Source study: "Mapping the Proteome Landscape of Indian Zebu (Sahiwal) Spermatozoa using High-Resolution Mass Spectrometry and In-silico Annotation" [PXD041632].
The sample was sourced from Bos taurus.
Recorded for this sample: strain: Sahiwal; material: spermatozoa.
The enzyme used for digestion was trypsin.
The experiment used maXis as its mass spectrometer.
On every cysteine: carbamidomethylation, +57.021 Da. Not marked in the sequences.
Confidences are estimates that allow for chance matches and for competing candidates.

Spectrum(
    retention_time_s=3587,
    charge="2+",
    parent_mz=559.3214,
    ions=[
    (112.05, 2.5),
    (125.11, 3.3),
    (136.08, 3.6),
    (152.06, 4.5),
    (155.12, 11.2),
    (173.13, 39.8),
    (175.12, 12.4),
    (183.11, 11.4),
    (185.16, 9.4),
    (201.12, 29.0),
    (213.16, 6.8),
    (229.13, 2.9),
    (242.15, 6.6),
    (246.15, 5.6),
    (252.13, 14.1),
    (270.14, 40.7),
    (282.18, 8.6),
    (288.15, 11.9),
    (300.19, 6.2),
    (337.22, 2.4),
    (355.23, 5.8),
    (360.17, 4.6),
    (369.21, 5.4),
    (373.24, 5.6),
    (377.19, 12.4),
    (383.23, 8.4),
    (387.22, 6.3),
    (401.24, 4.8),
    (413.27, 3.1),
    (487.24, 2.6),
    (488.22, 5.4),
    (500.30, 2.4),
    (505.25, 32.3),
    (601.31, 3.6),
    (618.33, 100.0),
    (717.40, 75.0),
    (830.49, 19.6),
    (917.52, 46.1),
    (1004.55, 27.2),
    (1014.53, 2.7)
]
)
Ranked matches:
#1 LSSLVIQMAR - 0.99
Mods: none; Monoisotopic mass: 1116.6325 Da; Measured neutral mass: 1116.628 Da; Residues whose order the peaks leave open: none
Assigned peaks:
* 175.12 = y1+
* 246.15 = y2+
* 377.19 = y3+
* 505.25 = y4+
* 618.33 = y5+
* 717.40 = y6+
* 830.49 = y7+
* 917.52 = y8+
* 1004.55 = y9+
* 201.12 = b2+
* 288.15 = b3+
* 401.24 = b4+
* 500.30 = b5+
* 229.13 = y2-NH3+
* 360.17 = y3-NH3+
* 487.24 = y4-H2O+
* 488.22 = y4-NH3+
* 601.31 = y5-NH3+
* 183.11 = b2-H2O+
* 270.14 = b3-H2O+
* 383.23 = b4-H2O+
* 173.13 = a2+
* 373.24 = a4+
* 185.16 = LV-CO internal
* 213.16 = LV internal
* 242.15 = IQ internal
* 282.18 = SLV-H2O internal
* 300.19 = SLV internal
* 387.22 = SSLV internal
* 413.27 = SLVI internal